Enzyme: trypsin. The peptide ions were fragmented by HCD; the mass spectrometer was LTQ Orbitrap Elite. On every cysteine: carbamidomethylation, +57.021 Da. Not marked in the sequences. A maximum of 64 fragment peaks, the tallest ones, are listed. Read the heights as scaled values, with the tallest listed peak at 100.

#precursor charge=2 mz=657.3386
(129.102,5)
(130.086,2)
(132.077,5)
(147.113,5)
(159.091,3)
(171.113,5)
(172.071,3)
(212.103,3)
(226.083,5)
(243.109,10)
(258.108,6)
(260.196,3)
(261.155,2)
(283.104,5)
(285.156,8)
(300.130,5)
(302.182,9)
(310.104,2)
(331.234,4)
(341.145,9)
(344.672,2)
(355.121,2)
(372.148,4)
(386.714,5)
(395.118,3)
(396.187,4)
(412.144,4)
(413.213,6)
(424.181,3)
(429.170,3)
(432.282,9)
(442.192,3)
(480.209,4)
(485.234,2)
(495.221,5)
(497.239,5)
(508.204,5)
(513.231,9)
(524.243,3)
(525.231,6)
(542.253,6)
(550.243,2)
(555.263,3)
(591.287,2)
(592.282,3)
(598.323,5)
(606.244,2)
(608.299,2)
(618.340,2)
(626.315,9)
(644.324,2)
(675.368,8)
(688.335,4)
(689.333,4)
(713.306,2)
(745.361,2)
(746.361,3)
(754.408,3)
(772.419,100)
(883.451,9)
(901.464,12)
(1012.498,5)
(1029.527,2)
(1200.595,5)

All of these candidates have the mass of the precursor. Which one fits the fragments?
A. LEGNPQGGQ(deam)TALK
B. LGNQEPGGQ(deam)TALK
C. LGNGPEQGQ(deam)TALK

B, LGNQEPGGQ(deam)TALK. Matches among the b and y ions: 7 for A, 15 for B and 9 for C.

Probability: 95%
Fragment matches:
772.419 y8
901.464 y9
243.109 int NQ
341.145 int EPGG
432.282 y4
513.231 int PGGQ(deam)TA
883.451 y9-18
285.156 b3
675.368 y7
525.231 b5-17
542.253 b5
258.108 int QE
413.213 b4
147.113 y1
386.714 y8^2
300.130 int GNQ
1012.498 y10-17
171.113 b2
129.102 y1-18
1200.595 y12
396.187 b4-17
331.234 y3
429.170 int GNQE
212.103 int PGG
442.192 int PGGQ(deam)T
172.071 int GN
754.408 y8-18
592.282 y12-17^2
260.196 y2
524.243 b5-18
618.340 y6
1029.527 y10
130.086 y1-17